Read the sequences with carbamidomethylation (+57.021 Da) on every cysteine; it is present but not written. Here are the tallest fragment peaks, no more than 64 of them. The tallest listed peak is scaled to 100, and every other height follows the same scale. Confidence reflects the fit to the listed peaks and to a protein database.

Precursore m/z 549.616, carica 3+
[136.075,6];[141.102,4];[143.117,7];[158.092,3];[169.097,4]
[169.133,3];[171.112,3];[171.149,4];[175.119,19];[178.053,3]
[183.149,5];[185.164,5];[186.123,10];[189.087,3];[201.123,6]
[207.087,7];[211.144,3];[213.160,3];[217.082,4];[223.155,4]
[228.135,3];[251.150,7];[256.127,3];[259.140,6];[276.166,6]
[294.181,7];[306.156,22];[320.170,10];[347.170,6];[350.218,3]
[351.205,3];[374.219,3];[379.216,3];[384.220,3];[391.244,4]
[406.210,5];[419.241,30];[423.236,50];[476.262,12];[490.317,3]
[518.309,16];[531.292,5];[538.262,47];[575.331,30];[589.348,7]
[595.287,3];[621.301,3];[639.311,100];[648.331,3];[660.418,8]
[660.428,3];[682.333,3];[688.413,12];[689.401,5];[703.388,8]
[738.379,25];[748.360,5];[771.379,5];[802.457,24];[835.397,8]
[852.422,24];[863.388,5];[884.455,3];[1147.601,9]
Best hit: VCH[Oxidation]LVGINVTDFTR
Certainty: moderate, 70%
Alternatives: n/a
Assigned peaks: 175.119: y1+ | 276.166: y2+ | 423.236: y3+ | 538.262: y4+ | 639.311: y5+ | 738.379: y6+ | 852.422: y7+ | 682.333: b6+ | 158.092: y1-NH3+ | 259.140: y2-NH3+ | 406.210: y3-NH3+ | 621.301: y5-H2O+ | 835.397: y7-NH3+ | 143.117: internal GI-CO | 171.112: internal GI | 185.164: internal LV-CO | 189.087: internal TD-CO | 201.123: internal VT | 213.160: internal LV | 217.082: internal TD | 228.135: internal IN

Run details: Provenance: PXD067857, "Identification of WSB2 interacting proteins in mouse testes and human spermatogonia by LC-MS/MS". Species in the dataset: Homo sapiens and Mus musculus. Sample details: material: testis lysate; treatment: anti-WSB2 pull-down. Digestion was done with trypsin. Run on Orbitrap Fusion Lumos. Fragment m/z values are singly charged equivalents where a charge could be assigned, and as recorded otherwise.